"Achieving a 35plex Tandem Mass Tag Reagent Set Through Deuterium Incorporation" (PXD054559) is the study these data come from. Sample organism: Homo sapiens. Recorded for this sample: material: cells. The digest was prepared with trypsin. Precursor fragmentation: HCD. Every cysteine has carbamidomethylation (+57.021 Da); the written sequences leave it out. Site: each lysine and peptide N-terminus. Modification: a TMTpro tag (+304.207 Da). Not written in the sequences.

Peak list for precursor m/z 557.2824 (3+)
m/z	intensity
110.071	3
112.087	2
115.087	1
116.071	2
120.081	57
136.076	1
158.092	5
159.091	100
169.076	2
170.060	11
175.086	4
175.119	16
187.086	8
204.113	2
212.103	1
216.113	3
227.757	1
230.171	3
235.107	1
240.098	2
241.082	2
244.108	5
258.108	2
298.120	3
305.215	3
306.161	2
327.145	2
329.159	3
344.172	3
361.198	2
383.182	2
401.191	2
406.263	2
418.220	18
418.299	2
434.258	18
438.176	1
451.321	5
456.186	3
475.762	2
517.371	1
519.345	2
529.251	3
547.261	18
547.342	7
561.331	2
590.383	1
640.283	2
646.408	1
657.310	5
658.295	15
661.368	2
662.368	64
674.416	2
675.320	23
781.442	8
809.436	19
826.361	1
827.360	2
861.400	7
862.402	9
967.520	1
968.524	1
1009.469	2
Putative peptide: ELDFWQEGWR
Estimated probability: 99%
Close rivals: n/a
Elemental formula: C72[13C]7H109N17[15N]2O21
Theoretical neutral mass: 1668.8221 Da
Neutral mass: 1668.825 Da
Residues the ladder does not order: none
Peak assignments: {"imm R-NH3": 112.087, "imm F": 120.081, "y1-NH3": 158.092, "imm W": 159.091, "y1": 175.119, "int GW-CO": 216.113, "int QE-H2O": 240.098, "int GW": 244.108, "int QE": 258.108, "whole tag": 305.215, "y5-H2O++": 329.159, "y2-NH3": 344.172, "y2": 361.198, "y3-NH3": 401.191, "a1": 406.263, "y3": 418.220, "b1": 434.258, "a2": 519.345, "y4-H2O": 529.251, "y4": 547.261, "b2": 547.342, "y5-H2O": 657.310, "y5-NH3": 658.295, "b3": 662.368, "y5": 675.320, "a4": 781.442, "b4": 809.436, "y6": 861.400}